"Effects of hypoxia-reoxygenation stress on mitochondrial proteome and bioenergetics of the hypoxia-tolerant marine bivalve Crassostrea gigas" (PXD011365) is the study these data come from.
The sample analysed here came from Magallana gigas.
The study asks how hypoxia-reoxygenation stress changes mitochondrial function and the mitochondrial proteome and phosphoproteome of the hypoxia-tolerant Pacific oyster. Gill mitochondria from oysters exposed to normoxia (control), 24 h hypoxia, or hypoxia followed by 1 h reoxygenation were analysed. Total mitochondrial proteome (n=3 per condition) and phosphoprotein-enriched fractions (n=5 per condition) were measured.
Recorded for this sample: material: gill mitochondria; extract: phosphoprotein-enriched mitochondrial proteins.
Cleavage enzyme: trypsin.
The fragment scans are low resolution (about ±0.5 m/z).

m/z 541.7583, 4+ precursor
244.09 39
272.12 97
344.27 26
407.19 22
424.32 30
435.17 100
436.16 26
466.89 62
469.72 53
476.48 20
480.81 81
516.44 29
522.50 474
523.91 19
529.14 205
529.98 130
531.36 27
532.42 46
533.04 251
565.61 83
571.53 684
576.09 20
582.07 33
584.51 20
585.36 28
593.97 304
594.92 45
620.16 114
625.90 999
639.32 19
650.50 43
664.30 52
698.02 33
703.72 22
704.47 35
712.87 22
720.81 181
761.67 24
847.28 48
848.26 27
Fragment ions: 529.14: y9²⁺; 593.97: y10²⁺; 650.50: y11²⁺; 522.50: y13³⁺; 571.53: y14³⁺; 625.90: y15³⁺; 272.12: b2-H2O; 435.17: b3-H2O; 480.81: b7-H2O²⁺; 436.16: b3-H2O+i
Top hit: EC(+57.02)YFHQLESDKPDLNLR
ID confidence: 0.99
Modified residues: carbamidomethylation on C2
Matched intensity: 66%
Bonds covered: 6 of 16
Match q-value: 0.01